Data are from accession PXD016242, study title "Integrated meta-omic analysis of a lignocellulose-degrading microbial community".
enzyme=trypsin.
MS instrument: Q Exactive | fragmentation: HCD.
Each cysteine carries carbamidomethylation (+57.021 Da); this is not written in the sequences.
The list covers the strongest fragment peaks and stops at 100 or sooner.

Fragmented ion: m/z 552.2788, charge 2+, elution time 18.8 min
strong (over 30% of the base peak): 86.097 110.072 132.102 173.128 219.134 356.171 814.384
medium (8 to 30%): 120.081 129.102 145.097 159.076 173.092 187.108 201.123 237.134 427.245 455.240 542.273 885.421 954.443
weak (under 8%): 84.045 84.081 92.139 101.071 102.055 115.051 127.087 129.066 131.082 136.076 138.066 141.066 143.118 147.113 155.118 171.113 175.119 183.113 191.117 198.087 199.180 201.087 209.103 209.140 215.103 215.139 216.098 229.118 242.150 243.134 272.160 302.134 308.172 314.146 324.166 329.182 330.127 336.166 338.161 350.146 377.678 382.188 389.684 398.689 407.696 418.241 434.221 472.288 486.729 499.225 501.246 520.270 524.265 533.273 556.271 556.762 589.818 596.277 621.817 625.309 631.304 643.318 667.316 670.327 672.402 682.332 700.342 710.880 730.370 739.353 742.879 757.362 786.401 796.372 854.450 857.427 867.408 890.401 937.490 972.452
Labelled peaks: 132.102 = y1, 219.134 = y2, 356.171 = b3, 455.240 = b4, 542.273 = b5, 643.318 = b6, 700.342 = b7, 757.362 = b8, 814.384 = b9, 407.696 = b9^2+, 885.421 = b10, 972.452 = b11, 486.729 = b11^2+, 201.123 = y2-18, 272.160 = y3-18, 329.182 = y4-18, 631.304 = y8-18, 730.370 = y9-18, 434.221 = y10-18^2+, 338.161 = b3-18, 524.265 = b5-18, 625.309 = b6-18, 682.332 = b7-18, 739.353 = b8-18, 796.372 = b9-18, 398.689 = b9-18^2+, 867.408 = b10-18, 954.443 = b11-18, 191.117 = a2, 427.245 = a4, 857.427 = a10, 101.071 = internal-GA-28, 115.051 = internal-GG, 129.066 = internal-GA, 131.082 = internal-TG-28, 141.066 = internal-TG-18, 159.076 = internal-TG, 187.108 = internal-VS, 198.087 = internal-TGG-18, 209.103 = internal-AH, 209.140 = internal-HV-28, 216.098 = internal-TGG, 237.134 = internal-HV, 308.172 = internal-AHV, 324.166 = internal-HVS, 86.097 = Imm-L/I, 110.072 = Imm-H, 120.081 = Imm-F
Interpretation: FAHVSTGGGASL
How sure: confident
Modifications: none
Chemical formula: C48H74N14O16
Precursor mass error: +2.1 ppm
Bond coverage: 9 of 11
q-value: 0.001
Protein match: Phosphoglycerate kinase (pgk, B5Y8I0)